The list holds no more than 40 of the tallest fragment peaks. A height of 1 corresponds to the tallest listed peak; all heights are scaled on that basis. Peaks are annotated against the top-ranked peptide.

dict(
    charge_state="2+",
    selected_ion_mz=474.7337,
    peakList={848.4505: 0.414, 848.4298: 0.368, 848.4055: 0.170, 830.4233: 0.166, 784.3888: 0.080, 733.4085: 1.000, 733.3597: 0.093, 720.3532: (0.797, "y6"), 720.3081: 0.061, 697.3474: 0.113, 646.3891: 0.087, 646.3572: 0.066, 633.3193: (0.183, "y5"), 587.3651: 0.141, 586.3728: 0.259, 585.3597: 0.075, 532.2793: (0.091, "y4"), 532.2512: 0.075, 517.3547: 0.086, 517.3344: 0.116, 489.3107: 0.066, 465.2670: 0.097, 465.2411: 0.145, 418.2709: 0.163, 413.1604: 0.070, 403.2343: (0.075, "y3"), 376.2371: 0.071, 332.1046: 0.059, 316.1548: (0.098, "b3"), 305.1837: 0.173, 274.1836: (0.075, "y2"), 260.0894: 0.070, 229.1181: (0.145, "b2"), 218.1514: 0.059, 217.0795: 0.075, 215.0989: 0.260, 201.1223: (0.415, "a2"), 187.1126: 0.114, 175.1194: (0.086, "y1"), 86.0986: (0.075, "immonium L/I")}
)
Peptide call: DLSTEEVR [very strong]
Mods: none
Formula: C38H65N11O17
Calculated monoisotopic mass: 947.4560 Da
Precursor mass error: -3.3 ppm
Matched intensity: 30%
Source protein: Microtubule-associated protein 1A (MAP1A, P78559)
Organism: Homo sapiens

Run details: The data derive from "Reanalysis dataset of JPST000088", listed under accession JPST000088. Sample source (organism): Homo sapiens. Enzyme: trypsin. Which instrument? TripleTOF 5600.